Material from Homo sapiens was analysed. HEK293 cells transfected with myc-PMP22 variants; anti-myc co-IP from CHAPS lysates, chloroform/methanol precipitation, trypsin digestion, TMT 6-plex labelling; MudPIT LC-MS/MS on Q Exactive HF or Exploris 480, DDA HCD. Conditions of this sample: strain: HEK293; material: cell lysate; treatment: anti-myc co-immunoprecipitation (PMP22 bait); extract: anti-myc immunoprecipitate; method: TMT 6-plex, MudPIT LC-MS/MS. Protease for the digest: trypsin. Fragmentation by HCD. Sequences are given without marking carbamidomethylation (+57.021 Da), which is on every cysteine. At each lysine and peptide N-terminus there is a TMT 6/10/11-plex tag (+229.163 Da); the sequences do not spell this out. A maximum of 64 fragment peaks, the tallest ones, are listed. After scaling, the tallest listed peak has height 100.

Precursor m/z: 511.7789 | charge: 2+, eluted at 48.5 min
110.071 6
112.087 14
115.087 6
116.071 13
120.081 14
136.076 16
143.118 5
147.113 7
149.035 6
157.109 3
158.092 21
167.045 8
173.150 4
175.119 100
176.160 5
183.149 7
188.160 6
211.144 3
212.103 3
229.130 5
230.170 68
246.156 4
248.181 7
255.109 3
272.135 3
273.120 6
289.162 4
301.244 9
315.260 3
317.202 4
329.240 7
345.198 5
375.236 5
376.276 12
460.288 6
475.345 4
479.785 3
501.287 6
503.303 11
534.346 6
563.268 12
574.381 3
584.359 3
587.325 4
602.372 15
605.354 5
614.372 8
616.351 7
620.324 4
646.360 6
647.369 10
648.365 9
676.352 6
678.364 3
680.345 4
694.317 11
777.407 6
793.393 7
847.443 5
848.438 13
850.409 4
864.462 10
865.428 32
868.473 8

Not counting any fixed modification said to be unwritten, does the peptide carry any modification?
The answer is no.

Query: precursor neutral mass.
Using (m/z − 1.00728) × 2, the mass is 1021.543 Da.

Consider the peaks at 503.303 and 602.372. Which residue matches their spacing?
Gap 99.069: valine (V), residue mass 99.068.

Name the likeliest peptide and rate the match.
#1 VSSVMDR [high]

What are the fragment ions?
112.087: Imm-R-NH3 | 157.109: y1-H2O | 158.092: y1-NH3 | 175.119: y1 | 230.170: tag ion | 272.135: y2-H2O | 273.120: y2-NH3 | 301.244: a1 | 329.240: b1 | 503.303: b3 | 584.359: b4-H2O | 602.372: b4 | 694.317: y6 | 848.438: b6